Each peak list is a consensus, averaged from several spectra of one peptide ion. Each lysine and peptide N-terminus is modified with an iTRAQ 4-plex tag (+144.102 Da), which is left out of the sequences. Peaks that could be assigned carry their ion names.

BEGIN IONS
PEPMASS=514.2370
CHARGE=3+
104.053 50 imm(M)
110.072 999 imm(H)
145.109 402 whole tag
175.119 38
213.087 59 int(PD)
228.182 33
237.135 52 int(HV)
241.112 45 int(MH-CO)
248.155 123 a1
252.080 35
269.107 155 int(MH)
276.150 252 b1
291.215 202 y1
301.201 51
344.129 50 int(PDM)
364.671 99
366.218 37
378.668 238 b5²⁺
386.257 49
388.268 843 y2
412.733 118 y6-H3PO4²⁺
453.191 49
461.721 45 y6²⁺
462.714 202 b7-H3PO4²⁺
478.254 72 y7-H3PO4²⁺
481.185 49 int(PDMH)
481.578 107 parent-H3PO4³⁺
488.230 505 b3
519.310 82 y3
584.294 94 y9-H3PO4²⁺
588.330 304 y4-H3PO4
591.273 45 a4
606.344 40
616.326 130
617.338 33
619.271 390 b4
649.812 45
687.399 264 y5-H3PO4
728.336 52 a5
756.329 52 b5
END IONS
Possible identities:
1) MPDMHVS[Phospho]MPK | almost certain
Formula: C57[13C]6H106N15[15N]2O19PS3
Monoisotopic mass: 1539.6893 Da
Intensity explained: 90%
Backbone bonds with an ion: 7 of 9
Order not fixed by the main ion series: P2-D3, V6-S7

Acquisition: Organism: Mus musculus. Fragmentation mode: HCD.